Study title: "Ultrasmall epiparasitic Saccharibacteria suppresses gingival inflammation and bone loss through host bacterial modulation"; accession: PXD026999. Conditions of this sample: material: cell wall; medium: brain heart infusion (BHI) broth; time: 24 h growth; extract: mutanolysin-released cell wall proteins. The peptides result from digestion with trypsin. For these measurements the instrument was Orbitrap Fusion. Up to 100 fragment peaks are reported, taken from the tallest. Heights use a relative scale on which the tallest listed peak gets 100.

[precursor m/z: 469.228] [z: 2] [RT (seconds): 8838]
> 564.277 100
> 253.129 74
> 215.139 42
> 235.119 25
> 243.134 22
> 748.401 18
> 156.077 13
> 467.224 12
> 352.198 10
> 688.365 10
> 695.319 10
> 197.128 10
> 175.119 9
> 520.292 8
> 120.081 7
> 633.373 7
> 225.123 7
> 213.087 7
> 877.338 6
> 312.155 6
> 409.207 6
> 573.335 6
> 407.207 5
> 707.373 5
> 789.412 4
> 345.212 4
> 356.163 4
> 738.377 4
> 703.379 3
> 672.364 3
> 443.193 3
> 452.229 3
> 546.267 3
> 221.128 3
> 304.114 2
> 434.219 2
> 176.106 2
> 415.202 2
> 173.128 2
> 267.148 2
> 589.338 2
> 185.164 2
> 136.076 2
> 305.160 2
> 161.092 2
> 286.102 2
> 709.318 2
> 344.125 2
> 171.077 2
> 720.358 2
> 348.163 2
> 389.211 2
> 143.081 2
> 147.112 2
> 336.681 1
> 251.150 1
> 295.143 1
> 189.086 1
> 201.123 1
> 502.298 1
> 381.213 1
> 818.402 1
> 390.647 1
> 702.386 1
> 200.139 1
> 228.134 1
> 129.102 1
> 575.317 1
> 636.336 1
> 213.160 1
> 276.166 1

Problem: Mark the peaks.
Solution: 564.277 is y5, 253.129 is y2, 215.139 is a2, 235.119 is y2-H2O, 243.134 is b2, 156.077 is y1, 467.224 is y4, 352.198 is y3, 695.319 is y6, 197.128 is VP internal, 225.123 is b2-H2O, 213.087 is PD internal, 312.155 is PDV internal, 409.207 is PDVP internal, 356.163 is b3-H2O, 443.193 is MPDV internal, 546.267 is y5-H2O, 344.125 is MPD internal, 348.163 is y6++

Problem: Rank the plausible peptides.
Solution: ELMPDVPH [very high, 99%]

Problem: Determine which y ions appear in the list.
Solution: y1, y2, y3, y4, y5 and y6.

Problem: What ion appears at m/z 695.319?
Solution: At m/z 695.319 the ion is y6, which denotes the last 6 residues (MPDVPH), charge 1+.

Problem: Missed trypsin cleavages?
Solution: No missed sites.